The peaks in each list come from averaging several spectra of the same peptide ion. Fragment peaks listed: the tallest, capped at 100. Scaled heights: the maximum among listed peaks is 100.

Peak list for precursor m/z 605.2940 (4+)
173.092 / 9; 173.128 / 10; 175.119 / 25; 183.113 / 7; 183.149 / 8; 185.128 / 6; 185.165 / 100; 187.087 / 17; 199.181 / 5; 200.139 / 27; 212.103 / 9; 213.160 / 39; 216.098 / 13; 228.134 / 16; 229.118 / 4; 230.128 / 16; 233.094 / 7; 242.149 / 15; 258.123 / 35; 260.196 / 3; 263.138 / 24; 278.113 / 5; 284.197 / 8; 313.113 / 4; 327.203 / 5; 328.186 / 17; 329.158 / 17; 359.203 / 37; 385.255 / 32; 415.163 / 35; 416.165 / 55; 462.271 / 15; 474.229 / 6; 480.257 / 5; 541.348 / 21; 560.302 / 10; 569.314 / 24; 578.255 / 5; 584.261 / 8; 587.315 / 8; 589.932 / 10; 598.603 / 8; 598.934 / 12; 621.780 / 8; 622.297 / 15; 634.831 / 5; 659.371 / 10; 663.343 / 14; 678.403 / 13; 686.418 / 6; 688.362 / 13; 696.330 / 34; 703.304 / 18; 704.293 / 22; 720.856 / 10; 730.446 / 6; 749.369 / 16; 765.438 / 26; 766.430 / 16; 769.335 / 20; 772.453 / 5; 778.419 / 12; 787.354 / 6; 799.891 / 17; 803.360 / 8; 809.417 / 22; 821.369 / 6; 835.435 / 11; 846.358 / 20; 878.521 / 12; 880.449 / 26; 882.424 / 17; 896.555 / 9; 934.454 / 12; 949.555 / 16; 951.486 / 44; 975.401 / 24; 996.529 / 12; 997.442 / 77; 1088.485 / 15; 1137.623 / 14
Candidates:
* YNTN[Deamidated]GGIVTGDGMGMALSHGVPLR (95%)
Mods: deamidation on N4; Monoisotopic mass: 2417.1468 Da; Explained intensity: 25%; Cleavages seen: 14 of 23; Order not fixed by the main ion series: Y1-N2, T3-V8, G14-M15, G20-V21, P22-L23
Fragment matches: y1 = 175.12, internal-GGI = 228.13, b2 = 278.11, internal-GGIV = 327.20, y3 = 385.26, y5 = 541.35, y11-H2O^2 = 560.30, y11^2 = 569.31, y12^2 = 634.83, y13^2 = 663.34, y6 = 678.40, b7-H2O = 703.30, b7-NH3 = 704.29, y14^2 = 720.86, y15^2 = 749.37, y7 = 765.44, y7 iso1 = 766.43, y16^2 = 799.89, b8-NH3 = 803.36, y8 = 878.52, y9 = 949.56, y11 = 1137.62

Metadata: Organism: Escherichia coli. For these spectra the fragmentation method was HCD.